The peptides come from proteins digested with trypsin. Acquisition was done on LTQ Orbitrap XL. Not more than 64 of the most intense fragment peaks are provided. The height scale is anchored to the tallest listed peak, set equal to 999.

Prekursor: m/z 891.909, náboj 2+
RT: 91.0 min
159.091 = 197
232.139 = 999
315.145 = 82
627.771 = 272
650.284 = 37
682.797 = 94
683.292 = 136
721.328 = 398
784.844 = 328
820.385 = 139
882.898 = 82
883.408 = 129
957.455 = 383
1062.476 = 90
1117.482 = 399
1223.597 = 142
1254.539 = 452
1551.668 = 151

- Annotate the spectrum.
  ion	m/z
y2 +GR	232.139
y6	650.284
y7 +A	721.328
y8 +V	820.385
y9 +H	957.455
y10 +C[+57.0215]	1117.482
y11 +H	1254.539
y11(2+)	627.771
y13(2+) +WQ	784.844
b8	1062.476
b13	1551.668
y12-18(2+)	682.797
y12-17(2+)	683.292
parent-18(2+)	882.898
parent-17(2+)	883.408
int. WQ	315.145
imm W	159.091

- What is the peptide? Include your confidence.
  - TLWQHC[+57.0215]HVATMADGR [99%]

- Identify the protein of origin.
  Imidazolonepropionase (hutI, Q88CZ9), residues 3 to 17.